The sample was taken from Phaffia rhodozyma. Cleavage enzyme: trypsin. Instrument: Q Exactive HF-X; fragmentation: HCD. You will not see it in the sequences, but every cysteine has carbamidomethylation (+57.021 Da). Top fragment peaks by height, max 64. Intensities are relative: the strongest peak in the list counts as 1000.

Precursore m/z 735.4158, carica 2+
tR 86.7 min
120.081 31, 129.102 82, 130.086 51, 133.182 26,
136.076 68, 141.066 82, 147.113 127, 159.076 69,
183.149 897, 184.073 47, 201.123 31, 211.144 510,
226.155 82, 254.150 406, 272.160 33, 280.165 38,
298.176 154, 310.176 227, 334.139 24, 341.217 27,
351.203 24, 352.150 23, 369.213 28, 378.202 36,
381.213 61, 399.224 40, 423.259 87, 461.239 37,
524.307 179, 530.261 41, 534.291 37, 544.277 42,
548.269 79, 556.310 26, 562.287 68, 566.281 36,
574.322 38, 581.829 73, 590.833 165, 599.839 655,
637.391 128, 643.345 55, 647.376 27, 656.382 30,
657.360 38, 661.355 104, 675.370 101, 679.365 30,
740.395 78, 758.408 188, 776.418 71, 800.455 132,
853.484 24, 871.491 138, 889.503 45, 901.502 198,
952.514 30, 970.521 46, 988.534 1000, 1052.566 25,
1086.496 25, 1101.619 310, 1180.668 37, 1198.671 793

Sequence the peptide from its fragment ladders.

The neutral mass is 1468.817 Da for the 2+ precursor at m/z 735.4158.

Start at 19.018 (water plus a proton) and follow the y series from the C-terminus:
y1 147.113: +128.095 = K
y2 310.176: +163.063 = Y
y3 423.259: +113.083 = L/I
y4 524.307: +101.048 = T
y5 637.391: +113.084 = L/I
y6 800.455: +163.064 = Y
y7 901.502: +101.047 = T
y8 988.534: +87.032 = S
y9 1101.619: +113.085 = L/I
y10 1198.671: +97.052 = P
Gap between the last y ion and the whole peptide (MH+): 271.15 = residues left unassigned

The b-ion series, read from the N-terminus, with a start of 1.007 (one proton):
b2 159.076: +158.069 = a gap (could be A + S, or G + T, in either order)
b3 272.160: +113.084 = L/I
b4 369.213: +97.053 = P

Combined: [gap 158.069]LPLSTYLTLYK. These steps give only the mass of each gap. L is written for L/I.

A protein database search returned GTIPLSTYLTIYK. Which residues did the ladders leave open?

158.069: GT, 158.069 by calculation
Total: 1468.818 Da calculated, 1468.817 Da from the precursor.

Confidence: firm, 99%
Peak annotations:
129.102: y(1)-H2O
130.086: y(1)-NH3
136.076: imm(Y)
141.066: b(2)-H2O
147.113: y(1)
159.076: b(2)
183.149: internal-IP-CO
201.123: internal-LS
211.144: internal-IP
254.150: b(3)-H2O
272.160: b(3)
280.165: internal-PLS-H2O
298.176: internal-PLS
310.176: y(2)
334.139: internal-STY-H2O
341.217: a(4)
351.203: b(4)-H2O
352.150: internal-STY
369.213: b(4)
378.202: internal-TYL
399.224: internal-PLST
423.259: y(3)
524.307: y(4)
562.287: internal-PLSTY
590.833: y(10)-H2O++
599.839: y(10)++
637.391: y(5)
647.376: y(11)-H2O++
656.382: y(11)++
675.370: internal-PLSTYL
800.455: y(6)
901.502: y(7)
970.521: y(8)-H2O
988.534: y(8)
1101.619: y(9)
1180.668: y(10)-H2O
1198.671: y(10)